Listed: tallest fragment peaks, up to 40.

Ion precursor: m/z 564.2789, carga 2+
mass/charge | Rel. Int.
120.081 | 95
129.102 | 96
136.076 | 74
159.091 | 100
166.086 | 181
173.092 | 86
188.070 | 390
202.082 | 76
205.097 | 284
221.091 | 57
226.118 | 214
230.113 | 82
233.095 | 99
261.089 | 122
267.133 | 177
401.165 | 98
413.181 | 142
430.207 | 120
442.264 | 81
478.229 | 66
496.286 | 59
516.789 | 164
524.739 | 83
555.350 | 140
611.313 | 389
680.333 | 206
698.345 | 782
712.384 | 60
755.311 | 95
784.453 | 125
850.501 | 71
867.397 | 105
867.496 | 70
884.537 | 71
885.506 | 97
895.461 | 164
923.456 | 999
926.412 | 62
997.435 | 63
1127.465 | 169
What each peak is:
* 159.091 = imm. W
* 205.097 = y1+
* 226.118 = PQ internal
* 413.181 = y3-NH3+
* 430.207 = y3+
* 496.286 = b4+
* 611.313 = b5+
* 680.333 = b6-H2O+
* 698.345 = b6+
* 895.461 = a8+
* 923.456 = b8+
Match: REPLDSPQW, probability 0.99
Modified residues: none
Molecular formula: C50H74N14O16
Precursor mass error: +2.2 ppm
Share of listed intensity explained: 52%
Cleavages seen: 4 of 8
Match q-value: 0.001
Protein's organism: Homo sapiens
Observed mass: 1126.543 Da
Residues whose order the peaks leave open: R1-L4, P7-Q8

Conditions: The sample was prepared from Homo sapiens. The study asks whether proteasome-catalyzed peptide cis-splicing generates HLA class I-bound HIV-1 epitopes on infected cells. HLA-I peptides were immunoprecipitated from HIV-1-infected and uninfected human cell lines (C8166 T cells and CD4.221 single HLA allele transfectants) and sequenced de novo by LC-MS/MS to find spliced viral peptides. The sample: strain: C8166; material: T cell line cells; treatment: HIV-1 IIIB infection; extract: HLA class I-bound peptides (W6/32 immunoprecipitation). Measurement was carried out with no protease digestion. Tandem mass spectra were obtained on Orbitrap Fusion Lumos.